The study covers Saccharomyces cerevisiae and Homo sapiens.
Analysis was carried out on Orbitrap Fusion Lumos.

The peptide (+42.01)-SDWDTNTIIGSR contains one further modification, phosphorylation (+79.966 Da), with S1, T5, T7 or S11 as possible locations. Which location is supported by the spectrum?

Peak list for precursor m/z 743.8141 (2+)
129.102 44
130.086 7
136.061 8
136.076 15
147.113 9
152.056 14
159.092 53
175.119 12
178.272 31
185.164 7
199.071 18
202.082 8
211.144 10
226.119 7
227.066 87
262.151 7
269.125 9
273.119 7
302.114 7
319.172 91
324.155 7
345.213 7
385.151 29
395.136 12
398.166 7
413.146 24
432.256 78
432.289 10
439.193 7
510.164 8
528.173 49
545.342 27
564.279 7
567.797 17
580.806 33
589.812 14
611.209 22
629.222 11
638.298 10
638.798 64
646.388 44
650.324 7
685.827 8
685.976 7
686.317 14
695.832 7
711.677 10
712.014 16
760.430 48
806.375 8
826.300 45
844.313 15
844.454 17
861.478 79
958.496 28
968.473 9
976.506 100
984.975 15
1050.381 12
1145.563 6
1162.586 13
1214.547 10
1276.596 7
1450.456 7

Result: site S1, (+42.01)-S(+79.97)DWDTNTIIGSR. The assignment to S1 agrees with y8 at 861.478, y9 at 976.506 and y10 at 1162.586, while the assignment to T5 does not. Looking at y7 at 760.430, y8 at 861.478 and y9 at 976.506, the match is with S1, not with T7. The signal assigned to y3 at 319.172, y8 at 861.478 and y9 at 976.506 is compatible with S1 and not with S11.

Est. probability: 0.99
Interpreted peaks:
* 175.119 = y1
* 262.151 = y2
* 319.172 = y3
* 432.256 = y4
* 545.342 = y5
* 646.388 = y6
* 760.430 = y7
* 861.478 = y8
* 976.506 = y9
* 1162.586 = y10
* 844.454 = y8-NH3
* 958.496 = y9-H2O
* 1145.563 = y10-NH3
* 227.066 = b2-H3PO4
* 413.146 = b3-H3PO4
* 528.173 = b4-H3PO4
* 629.222 = b5-H3PO4
* 844.313 = b7-H3PO4
* 302.114 = internal DW
* 159.092 = immonium W